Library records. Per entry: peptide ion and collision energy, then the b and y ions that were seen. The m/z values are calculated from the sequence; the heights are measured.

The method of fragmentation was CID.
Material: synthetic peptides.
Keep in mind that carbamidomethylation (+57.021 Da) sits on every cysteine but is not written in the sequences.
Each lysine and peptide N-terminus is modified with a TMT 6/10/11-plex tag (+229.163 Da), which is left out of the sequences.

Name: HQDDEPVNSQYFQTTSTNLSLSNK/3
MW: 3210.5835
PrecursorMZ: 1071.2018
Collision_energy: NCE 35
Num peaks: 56
367.229 4 b1
376.276 24 y1
445.779 1 y6++
476.222 2 b6++
490.319 11 y2
495.288 2 b2
553.324 2 y8++
577.351 35 y3
582.778 9 b8++
596.840 1 y9++
610.315 9 b3
626.294 7 b9++
647.364 8 y10++
690.435 71 y4
697.888 2 y11++
725.342 25 b4
761.917 8 y12++
771.855 47 b11++
777.467 70 y5
835.452 8 y13++
854.384 52 b5
890.551 28 y6
909.418 46 b13++
951.437 46 b6
959.942 14 b14++
981.013 6 y15++
1004.594 34 y7
1010.466 27 b15++
1024.529 21 y16++
1050.505 55 b7
1053.982 63 b16++
1104.506 6 b17++
1105.641 27 y8
1131.084 3 y18++
1161.527 35 b18++
1164.548 15 b8
1179.611 13 y19++
1192.673 41 y9
1218.069 100 b19++
1244.132 6 y20++
1251.580 5 b9
1261.585 25 b20++
1293.721 29 y10
1301.645 5 y21++
1318.127 21 b21++
1359.159 2 y22++
1361.643 20 b22++
1379.639 13 b10
1394.769 29 y11
1418.665 20 b23++
1522.827 17 y12
1542.702 13 b11
1669.896 8 y13
1689.771 9 b12
1817.829 2 b13
1832.959 4 y14

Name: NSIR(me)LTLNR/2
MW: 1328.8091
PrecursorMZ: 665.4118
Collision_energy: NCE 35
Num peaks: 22
289.162 3 y2
344.213 15 b1
357.727 5 b4++
402.246 5 y3
414.269 3 b5++
431.245 13 b2
450.293 11 y7++
464.793 4 b6++
493.809 9 y8++
503.294 11 y4
521.335 12 b7++
544.329 22 b3
578.356 100 b8++
616.378 33 y5
714.446 11 b4
786.494 2 y6
827.530 5 b5
899.578 5 y7
928.578 5 b6
986.611 4 y8
1041.662 8 b7
1155.705 58 b8

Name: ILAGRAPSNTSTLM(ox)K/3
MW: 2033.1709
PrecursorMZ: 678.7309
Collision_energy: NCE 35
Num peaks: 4
636.395 100 y3
647.847 100 y10++
649.375 100 b11++
846.469 100 y14++

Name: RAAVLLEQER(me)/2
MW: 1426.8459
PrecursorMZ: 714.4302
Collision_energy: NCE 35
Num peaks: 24
318.177 3 y2
344.685 50 y5++
370.753 9 b5++
386.271 42 b1
427.295 11 b6++
446.236 73 y3
457.308 7 b2
486.280 1 y8++
491.816 34 b7++
528.346 10 b3
555.845 44 b8++
575.278 9 y4
620.367 100 b9++
627.414 51 b4
688.362 25 y5
740.498 24 b5
801.446 17 y6
853.582 26 b6
900.515 10 y7
971.552 26 y8
982.625 85 b7
1042.589 92 y9
1110.683 19 b8
1239.726 98 b9

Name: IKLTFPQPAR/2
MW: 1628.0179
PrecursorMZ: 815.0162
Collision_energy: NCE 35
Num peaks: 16
343.254 20 b1
471.267 4 y4
531.360 21 b5++
568.320 41 y5
579.886 4 b6++
643.893 100 y9++
692.442 6 b8++
700.512 56 b2
715.389 28 y6
727.960 24 b9++
914.644 30 b4
929.520 37 y8
1061.712 53 b5
1158.765 3 b6
1286.778 78 y9
1454.914 23 b9

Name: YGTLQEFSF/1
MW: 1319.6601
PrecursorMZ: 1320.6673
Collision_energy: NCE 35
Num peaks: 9
393.234 4 b1
450.255 5 b2
551.303 18 b3
664.387 24 b4
792.445 48 b5
921.488 100 b6
928.441 2 y8
1068.556 92 b7
1155.588 92 b8

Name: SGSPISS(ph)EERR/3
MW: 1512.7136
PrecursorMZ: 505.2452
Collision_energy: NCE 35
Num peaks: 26
166.114 71 y2++
175.119 35 y1
230.635 42 y3++
295.156 27 y4++
317.202 4 b1
331.220 10 y2
374.224 8 b2
378.655 9 y5++
422.171 12 y6++
460.263 44 y3
461.256 100 b3
478.714 64 y7++
527.240 9 y8++
558.308 12 b4
570.756 4 y9++
589.305 8 y4
599.267 9 y10++
670.308 65 b10++
671.393 60 b5
756.304 8 y5
758.425 8 b6
843.336 8 y6
925.423 3 b7
956.420 6 y7
1054.466 1 b8
1183.508 12 b9

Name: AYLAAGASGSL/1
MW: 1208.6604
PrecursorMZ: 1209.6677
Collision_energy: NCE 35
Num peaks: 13
464.271 37 b2
562.283 2 y7
577.355 63 b3
633.320 2 y8
648.392 87 b4
719.429 75 b5
746.404 2 y9
776.450 70 b6
847.488 100 b7
909.468 5 y10
934.520 72 b8
991.541 28 b9
1078.573 73 b10

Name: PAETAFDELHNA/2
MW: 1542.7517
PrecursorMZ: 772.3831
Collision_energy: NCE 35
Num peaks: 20
341.157 7 y3
398.260 1 b2
454.241 3 y4
458.712 1 y8++
527.303 5 b3
583.283 6 y5
609.275 1 y11++
628.350 3 b4
670.838 50 b10++
698.310 5 y6
699.387 8 b5
727.859 100 b11++
845.379 2 y7
846.456 5 b6
916.416 1 y8
961.483 15 b7
1017.464 2 y9
1090.525 17 b8
1203.609 30 b9
1217.543 2 y11

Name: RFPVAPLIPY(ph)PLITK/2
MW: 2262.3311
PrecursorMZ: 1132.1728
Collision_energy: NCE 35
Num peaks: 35
376.276 18 y1
386.271 15 b1
477.323 35 y2
505.821 4 b7++
533.340 11 b2
570.817 1 y7++
590.407 10 y3
610.889 1 b9++
630.393 3 b3
703.492 2 y4
729.461 37 b4
732.427 1 y10++
780.931 1 b11++
800.544 100 y5
837.473 2 b12++
894.015 4 b13++
897.551 4 b6
939.541 2 y14++
944.539 2 b14++
1010.635 73 b7
1043.574 32 y6
1123.719 52 b8
1140.627 82 y7
1220.772 5 b9
1253.711 50 y8
1366.795 17 y9
1463.848 50 y10
1534.885 16 y11
1560.854 1 b11
1633.953 7 y12
1673.938 5 b12
1731.006 13 y13
1787.022 21 b13
1878.074 9 y14
1888.070 2 b14

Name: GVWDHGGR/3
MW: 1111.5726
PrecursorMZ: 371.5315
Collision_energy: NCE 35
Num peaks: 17
175.119 9 y1
213.614 87 y4++
232.140 6 y2
271.128 12 y5++
287.192 4 b1
289.162 100 y3
364.167 8 y6++
386.260 28 b2
412.716 32 b5++
413.701 21 y7++
426.221 36 y4
441.227 4 b6++
469.738 6 b7++
541.248 11 y5
572.339 14 b3
687.366 60 b4
727.327 1 y6

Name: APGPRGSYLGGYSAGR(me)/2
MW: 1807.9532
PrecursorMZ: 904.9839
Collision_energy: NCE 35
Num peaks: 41
301.207 36 b1
317.193 1 y3
398.260 5 b2
404.225 4 y4
455.282 10 b3
479.243 3 y9++
508.280 3 b8++
522.759 8 y10++
551.270 5 y11++
552.334 3 b4
564.822 4 b9++
567.289 5 y5
593.333 5 b10++
621.843 6 b11++
624.310 12 y6
629.320 3 y12++
677.847 8 y13++
681.331 23 y7
703.375 22 b12++
706.357 3 y14++
708.435 14 b5
746.891 100 b13++
754.884 72 y15++
765.457 4 b6
782.409 31 b14++
794.416 16 y8
810.920 53 b15++
852.489 14 b7
957.479 11 y9
1015.552 8 b8
1044.511 9 y10
1101.532 41 y11
1128.636 13 b9
1185.658 7 b10
1242.679 3 b11
1354.686 2 y13
1405.743 15 b12
1492.775 31 b13
1508.760 5 y15
1563.812 11 b14
1620.833 30 b15

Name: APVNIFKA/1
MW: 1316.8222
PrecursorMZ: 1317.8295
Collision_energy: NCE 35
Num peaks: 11
447.313 5 y2
497.328 3 b3
594.381 12 y3
611.371 14 b4
707.465 5 y4
724.456 16 b5
821.508 12 y5
871.524 18 b6
920.577 1 y6
1017.629 100 y7
1228.782 75 b7